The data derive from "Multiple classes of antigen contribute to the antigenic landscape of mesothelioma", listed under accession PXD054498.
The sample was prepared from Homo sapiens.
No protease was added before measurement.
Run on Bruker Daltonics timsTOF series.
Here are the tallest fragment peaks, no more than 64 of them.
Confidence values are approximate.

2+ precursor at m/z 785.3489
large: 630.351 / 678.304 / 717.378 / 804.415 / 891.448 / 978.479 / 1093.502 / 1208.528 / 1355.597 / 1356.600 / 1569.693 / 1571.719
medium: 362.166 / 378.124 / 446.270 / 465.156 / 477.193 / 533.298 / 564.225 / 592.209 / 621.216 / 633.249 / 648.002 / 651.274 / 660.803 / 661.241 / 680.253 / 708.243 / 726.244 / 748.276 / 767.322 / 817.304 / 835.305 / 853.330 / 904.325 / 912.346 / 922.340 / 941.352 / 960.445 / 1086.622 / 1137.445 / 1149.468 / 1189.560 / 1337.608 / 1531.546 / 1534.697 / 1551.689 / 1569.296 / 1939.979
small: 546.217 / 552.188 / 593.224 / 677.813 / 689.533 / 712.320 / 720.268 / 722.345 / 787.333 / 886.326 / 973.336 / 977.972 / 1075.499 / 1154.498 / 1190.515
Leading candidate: DVFDDSSSSPSGTLR (99%)
Formula: C64H100N18O28 | Calculated mass: 1568.6954 Da | Backbone bonds with an ion: 10 of 14 | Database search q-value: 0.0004 | Protein match: F-BAR and double SH3 domains protein 2 (FCHSD2, O94868) | Species: Homo sapiens | Neutral mass: 1568.683 Da
Ion assignments:
ion	m/z
b3	362.166
int. FDD	378.124
y4	446.270
int. FDDS	465.156
b4	477.193
y5	533.298
a5	564.225
b5	592.209
y6	630.351
b6-H2O	661.241
y13^2+	678.304
y7	717.378
b7-H2O	748.276
y8	804.415
b8-H2O	835.305
y9	891.448
b9-H2O	922.340
y10	978.479
y11-H2O	1075.499
y11	1093.502
y12-H2O	1190.515
y12	1208.528
y13-H2O	1337.608
y13	1355.597
precursor	1569.693